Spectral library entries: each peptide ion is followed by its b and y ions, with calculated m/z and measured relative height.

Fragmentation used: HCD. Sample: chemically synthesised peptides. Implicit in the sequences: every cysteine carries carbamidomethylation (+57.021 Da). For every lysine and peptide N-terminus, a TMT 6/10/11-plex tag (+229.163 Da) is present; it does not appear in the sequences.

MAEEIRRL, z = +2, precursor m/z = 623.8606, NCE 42
1) [132.1019, 77] [y1]
2) [288.2030, 481] [y2]
3) [361.2107, 423] [b1]
4) [432.2478, 231] [b2]
5) [480.2627, 231] [b6++]
6) [557.3882, 192] [y4]
7) [558.3133, 558] [b7++]
8) [561.2904, 558] [b3]
9) [686.4308, 96] [y5]
10) [690.3330, 1000] [b4]
11) [803.4171, 289] [b5]
12) [886.5105, 115] [y7]
13) [959.5182, 289] [b6]

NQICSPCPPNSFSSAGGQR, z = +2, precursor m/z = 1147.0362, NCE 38
1) [175.1190, 220] [y1]
2) [344.2131, 460] [b1]
3) [417.2205, 90] [y4]
4) [472.2717, 1000] [b2]
5) [488.2576, 100] [y5]
6) [575.2896, 60] [y6]
7) [585.3558, 400] [b3]
8) [602.7889, 80] [y12++]
9) [662.3217, 160] [y7]
10) [745.3864, 470] [b4]
11) [809.3900, 50] [y8]
12) [832.4185, 300] [b5]
13) [896.4221, 120] [y9]
14) [1089.5018, 280] [b7]
15) [1107.5178, 100] [y11]
16) [1204.5706, 440] [y12]
17) [1461.6539, 240] [y14]
18) [1548.6859, 130] [y15]
19) [1708.7167, 90] [y16]

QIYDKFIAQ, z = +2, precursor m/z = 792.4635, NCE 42
1) [358.2288, 1000] [b1]
2) [471.3128, 370] [b2]
3) [553.8342, 130] [b5++]
4) [627.3683, 90] [b6++]
5) [634.3762, 130] [b3]
6) [749.4031, 510] [b4]
7) [835.5239, 160] [y5]
8) [950.5508, 100] [y6]
9) [1113.6141, 70] [y7]
10) [1226.6982, 20] [y8]

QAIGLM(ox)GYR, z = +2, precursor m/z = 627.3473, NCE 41
1) [175.1190, 760] [y1]
2) [338.1823, 100] [y2]
3) [358.2288, 870] [b1]
4) [395.2037, 300] [y3]
5) [429.2659, 850] [b2]
6) [542.3500, 450] [b3]
7) [599.3714, 1000] [b4]
8) [712.4555, 420] [b5]
9) [859.4909, 20] [b6]
10) [916.5123, 10] [b7]